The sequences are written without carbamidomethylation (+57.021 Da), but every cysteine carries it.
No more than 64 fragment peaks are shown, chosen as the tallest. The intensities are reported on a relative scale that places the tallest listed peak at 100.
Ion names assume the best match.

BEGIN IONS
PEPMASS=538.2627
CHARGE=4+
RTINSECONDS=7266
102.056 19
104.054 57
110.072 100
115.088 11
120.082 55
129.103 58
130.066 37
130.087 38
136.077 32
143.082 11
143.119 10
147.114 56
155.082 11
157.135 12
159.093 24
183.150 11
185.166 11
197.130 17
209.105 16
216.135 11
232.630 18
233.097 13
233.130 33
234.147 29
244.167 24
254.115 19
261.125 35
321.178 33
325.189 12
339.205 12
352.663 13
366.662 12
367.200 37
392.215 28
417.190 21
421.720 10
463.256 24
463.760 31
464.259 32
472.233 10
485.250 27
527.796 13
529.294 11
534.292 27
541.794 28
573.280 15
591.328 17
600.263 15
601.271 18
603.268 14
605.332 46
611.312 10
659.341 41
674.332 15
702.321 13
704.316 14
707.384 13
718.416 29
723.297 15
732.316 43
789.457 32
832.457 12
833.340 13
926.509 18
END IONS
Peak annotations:
mz,ion
147.11,y_1+
234.15,y_2+
321.18,y_3+
392.22,y_4+
463.26,y_5+
534.29,y_6+
605.33,y_7+
718.42,y_8+
789.46,y_9+
926.51,y_10+
463.76,y_10++
659.34,y_13++
417.19,b_3+
603.27,b_4+
732.32,b_5+
366.66,b_5++
129.10,y_1-H2O+
130.09,y_1-NH3+
216.14,y_2-H2O+
233.10,a_2+
115.09,internal-AA-CO
143.08,internal-AA
209.11,internal-HA
233.13,internal-PY-CO
261.13,internal-PY
472.23,internal-ERW
573.28,internal-RWET
600.26,internal-PYMHA
102.06,imm(E)
104.05,imm(M)
110.07,imm(H)
136.08,imm(Y)
159.09,imm(W)
464.26,y_10++ M+1
Matches:
1. MERWETPYMHALAAAASSK (0.99)
Elemental formula: C94H144N26O28S2 | Mass error: +6.1 ppm | Explained intensity: 66% | Cleavages seen: 14 of 18 | Species: Homo sapiens

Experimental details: Species sampled: Homo sapiens. Fragmented using HCD.